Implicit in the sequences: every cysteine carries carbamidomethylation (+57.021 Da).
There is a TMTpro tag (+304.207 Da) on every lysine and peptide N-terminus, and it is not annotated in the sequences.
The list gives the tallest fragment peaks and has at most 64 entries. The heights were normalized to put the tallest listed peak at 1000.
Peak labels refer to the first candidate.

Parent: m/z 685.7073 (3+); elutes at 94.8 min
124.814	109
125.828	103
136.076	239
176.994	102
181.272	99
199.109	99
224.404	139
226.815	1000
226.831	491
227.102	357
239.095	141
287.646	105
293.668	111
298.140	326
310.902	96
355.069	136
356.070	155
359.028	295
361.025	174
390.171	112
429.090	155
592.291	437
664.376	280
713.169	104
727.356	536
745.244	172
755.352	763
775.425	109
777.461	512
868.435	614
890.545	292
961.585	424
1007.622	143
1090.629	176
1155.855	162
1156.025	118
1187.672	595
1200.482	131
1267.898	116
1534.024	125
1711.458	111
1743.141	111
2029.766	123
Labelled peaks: 664.376 is y5 | 777.461 is y6 | 890.545 is y7 | 961.585 is y8 | 1090.629 is y9 | 1187.672 is y10 | 592.291 is b3 | 755.352 is b4 | 868.435 is b5 | 727.356 is a4 | 199.109 is internal PE-CO | 227.102 is internal PE | 298.140 is internal PEA | 136.076 is immonium Y
Interpretation: DDGYLPEALLNYLVR - secure
Modifications: only the fixed ones
Monoisotopic mass: 2054.1009 Da
Precursor error: -0.4 ppm
Bonds covered: 8 of 14
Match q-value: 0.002
Measured neutral mass: 2054.100 Da
Order not fixed by the main ion series: D1-G3, N11-R15

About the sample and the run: Protein digestion was performed with trypsin. Which instrument? Orbitrap Fusion Lumos.